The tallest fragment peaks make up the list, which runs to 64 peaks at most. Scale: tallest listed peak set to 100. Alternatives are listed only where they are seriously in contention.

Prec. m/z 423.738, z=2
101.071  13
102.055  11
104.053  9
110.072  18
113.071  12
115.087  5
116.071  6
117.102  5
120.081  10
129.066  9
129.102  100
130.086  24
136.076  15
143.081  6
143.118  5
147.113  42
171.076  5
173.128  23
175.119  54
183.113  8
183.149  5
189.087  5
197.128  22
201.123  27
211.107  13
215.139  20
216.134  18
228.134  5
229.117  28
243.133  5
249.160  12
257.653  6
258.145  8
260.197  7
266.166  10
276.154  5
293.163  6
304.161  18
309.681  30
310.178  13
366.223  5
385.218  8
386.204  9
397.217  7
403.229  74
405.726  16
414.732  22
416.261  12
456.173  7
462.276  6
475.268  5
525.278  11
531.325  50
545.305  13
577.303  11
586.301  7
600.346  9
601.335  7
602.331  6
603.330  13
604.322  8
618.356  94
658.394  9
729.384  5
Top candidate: (+27.99)-SLSKVER
Assignment confidence: moderate
Could also be: S(+27.99)LSKVER (very weak)
The fragments leave the site open.
Measured neutral mass: 845.461 Da
Fragment ions, taking the likeliest candidate: y5+ (618.356); y3+ (403.229); y1+ (175.119); y4+ (531.325); y5++ (309.681); b2+ (229.117); a2+ (201.123); precursor-H2O++ (414.732); y2+ (304.161); internal SK (216.134); b2-H2O+ (211.107); imm(E) (102.055); y4++ (266.166); y5-H2O+ (600.346); y3-NH3+ (386.204); y3-H2O+ (385.218); y5-NH3+ (601.335); y4-NH3++ (257.653); y6++ (366.223)

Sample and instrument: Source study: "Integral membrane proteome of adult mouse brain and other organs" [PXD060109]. The origin of the sample is Mus musculus. Conditions of this sample: genotype: wild type; material: skeletal muscle; extract: integral membrane fraction (carbonate-extracted); time: adult. Peptides were generated by digestion with trypsin.